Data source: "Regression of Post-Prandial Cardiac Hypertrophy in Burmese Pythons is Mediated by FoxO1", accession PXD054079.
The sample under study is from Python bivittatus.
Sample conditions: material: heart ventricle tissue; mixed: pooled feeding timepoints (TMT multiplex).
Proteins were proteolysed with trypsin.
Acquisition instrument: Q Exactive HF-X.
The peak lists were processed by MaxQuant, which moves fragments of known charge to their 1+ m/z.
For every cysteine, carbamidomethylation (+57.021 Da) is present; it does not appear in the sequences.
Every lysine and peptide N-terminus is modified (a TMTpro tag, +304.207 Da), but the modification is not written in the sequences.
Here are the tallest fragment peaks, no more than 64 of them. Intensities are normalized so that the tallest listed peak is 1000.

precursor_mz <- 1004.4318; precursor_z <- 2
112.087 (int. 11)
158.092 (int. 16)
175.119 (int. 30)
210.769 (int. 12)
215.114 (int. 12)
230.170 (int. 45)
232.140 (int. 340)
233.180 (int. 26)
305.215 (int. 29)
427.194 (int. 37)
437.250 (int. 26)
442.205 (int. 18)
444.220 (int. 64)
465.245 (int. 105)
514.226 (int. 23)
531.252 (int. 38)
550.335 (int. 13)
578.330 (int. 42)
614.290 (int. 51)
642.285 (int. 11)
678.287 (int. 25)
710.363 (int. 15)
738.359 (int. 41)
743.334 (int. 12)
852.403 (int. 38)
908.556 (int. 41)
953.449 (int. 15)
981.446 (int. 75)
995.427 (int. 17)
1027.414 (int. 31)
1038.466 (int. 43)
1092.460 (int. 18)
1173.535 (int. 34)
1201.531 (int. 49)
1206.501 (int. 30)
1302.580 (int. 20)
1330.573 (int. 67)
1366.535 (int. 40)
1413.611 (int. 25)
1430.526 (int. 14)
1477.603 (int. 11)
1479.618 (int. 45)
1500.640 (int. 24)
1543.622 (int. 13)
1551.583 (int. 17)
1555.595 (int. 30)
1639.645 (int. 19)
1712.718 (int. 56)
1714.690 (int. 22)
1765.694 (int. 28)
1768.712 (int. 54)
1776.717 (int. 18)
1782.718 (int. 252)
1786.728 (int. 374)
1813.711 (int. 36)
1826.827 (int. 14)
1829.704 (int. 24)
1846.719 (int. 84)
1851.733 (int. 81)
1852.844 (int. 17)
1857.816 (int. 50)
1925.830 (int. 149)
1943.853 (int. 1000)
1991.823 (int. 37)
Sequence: CLCNEGYEM(+15.99)SPDGR - very strong, 99%
Mods: oxidation on M9 | Elemental formula: C74[13C]7H127N21[15N]2O30S3 | Calculated monoisotopic mass: 2006.8457 Da | Mass error: +1.7 ppm | Share of listed intensity explained: 40% | Bond coverage: 12 of 13 | Taxon: Python bivittatus | Neutral mass: 2006.849 Da | Residues the ladder does not order: P11-D12
Assigned peaks:
* 232.140 = y2
* 465.245 = b1
* 981.446 = b5
* 1330.573 = b8
* 444.220 = y4
* 1712.718 = b12-CH4SO
* 614.290 = y6-CH4SO
* 1201.531 = b7
* 1479.618 = y13-CH4SO
* 1038.466 = b6
* 578.330 = b2
* 738.359 = b3
* 1366.535 = y12-CH4SO
* 531.252 = y5
* 852.403 = b4
* 427.194 = y4-NH3
* 1173.535 = a7
* 1027.414 = y9
* 1206.501 = y11-CH4SO
* 175.119 = y1
* 305.215 = intact tag
* 437.250 = a1
* 1413.611 = b9-CH4SO
* 678.287 = y6
* 1500.640 = b10-CH4SO
* 514.226 = y5-NH3
* 1302.580 = a8
* 1776.717 = b12
* 1092.460 = y10-CH4SO
* 995.427 = parent-H2O++
* 158.092 = y1-NH3
* 710.363 = a3
* 953.449 = a5
* 1430.526 = y12
* 550.335 = a2
* 1543.622 = y13
* 743.334 = y7-CH4SO
* 215.114 = y2-NH3
* 1477.603 = b9
* 112.087 = immonium R-NH3